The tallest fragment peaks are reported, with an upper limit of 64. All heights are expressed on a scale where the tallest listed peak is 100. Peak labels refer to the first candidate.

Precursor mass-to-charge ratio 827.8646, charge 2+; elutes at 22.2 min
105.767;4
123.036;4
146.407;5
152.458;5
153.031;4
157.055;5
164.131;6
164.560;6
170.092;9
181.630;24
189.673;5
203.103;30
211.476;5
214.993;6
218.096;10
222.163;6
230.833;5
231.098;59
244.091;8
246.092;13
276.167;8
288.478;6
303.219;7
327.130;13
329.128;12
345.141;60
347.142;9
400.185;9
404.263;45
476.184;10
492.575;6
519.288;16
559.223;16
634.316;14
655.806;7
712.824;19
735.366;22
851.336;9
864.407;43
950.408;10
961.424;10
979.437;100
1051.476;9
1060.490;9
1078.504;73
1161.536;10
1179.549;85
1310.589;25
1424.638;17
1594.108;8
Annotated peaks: 203.103 [a2], 218.096 [NM-CO internal], 231.098 [b2], 246.092 [NM internal], 303.219 [y2], 327.130 [b3-H2O], 329.128 [NMT-H2O internal], 345.141 [b3], 347.142 [NMT internal], 404.263 [y3], 476.184 [b4], 519.288 [y4], 559.223 [b5-H2O], 634.316 [y5], 655.806 [y11++], 712.824 [y12++], 735.366 [y6], 864.407 [y7], 961.424 [y8-H2O], 979.437 [y8], 1060.490 [y9-H2O], 1078.504 [y9], 1161.536 [y10-H2O], 1179.549 [y10], 1310.589 [y11], 1424.638 [y12]
First choice: TENMTVDETDDTRK (confidence 99%)
Modified residues: none | Matched intensity: 81% | Bonds covered: 11 of 13 | Observed mass: 1653.715 Da | Order taken from the database: T1-E2, R13-K14

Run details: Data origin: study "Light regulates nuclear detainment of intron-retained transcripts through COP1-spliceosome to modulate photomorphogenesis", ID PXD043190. The material is from Arabidopsis thaliana. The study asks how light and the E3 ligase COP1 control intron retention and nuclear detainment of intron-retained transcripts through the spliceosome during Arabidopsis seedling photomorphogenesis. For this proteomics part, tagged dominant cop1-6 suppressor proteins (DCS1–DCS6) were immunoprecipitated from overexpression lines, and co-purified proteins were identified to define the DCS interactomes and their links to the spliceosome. Sample details: genotype: DCS1 overexpression (YFP tag); treatment: immunoprecipitation bait DCS1 (YFP tag). Proteolysis was carried out with trypsin. The peptide ions were fragmented by HCD; the mass spectrometer was Orbitrap Fusion.